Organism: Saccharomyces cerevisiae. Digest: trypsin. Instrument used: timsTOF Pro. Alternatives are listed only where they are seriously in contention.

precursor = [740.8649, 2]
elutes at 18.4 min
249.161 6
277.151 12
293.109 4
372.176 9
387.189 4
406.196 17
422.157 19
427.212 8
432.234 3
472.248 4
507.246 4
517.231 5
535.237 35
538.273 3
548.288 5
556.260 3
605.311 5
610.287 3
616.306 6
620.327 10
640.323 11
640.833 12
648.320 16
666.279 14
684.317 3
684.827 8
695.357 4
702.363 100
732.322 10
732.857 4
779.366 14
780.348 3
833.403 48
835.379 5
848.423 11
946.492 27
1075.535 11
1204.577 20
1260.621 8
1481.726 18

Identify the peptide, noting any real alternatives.
IYEELMPSLEEK (secure)

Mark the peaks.
605.311 is y5, 702.363 is y6, 833.403 is y7, 946.492 is y8, 1075.535 is y9, 538.273 is y9 2+, 1204.577 is y10, 684.317 is y11 2+, 277.151 is b2, 406.196 is b3, 535.237 is b4, 648.320 is b5, 779.366 is b6, 387.189 is y3-H2O, 517.231 is b4-H2O, 249.161 is a2, 507.246 is a4, 620.327 is a5, 372.176 is int(EEL), 422.157 is int(YEE), 556.260 is int(PSLEE)

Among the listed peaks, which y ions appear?
y5, y6, y7, y8, y9, y10 and y11.

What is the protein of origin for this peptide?
Transcriptional regulatory protein PHO23 (PHO23, P50947), residues 75 to 86.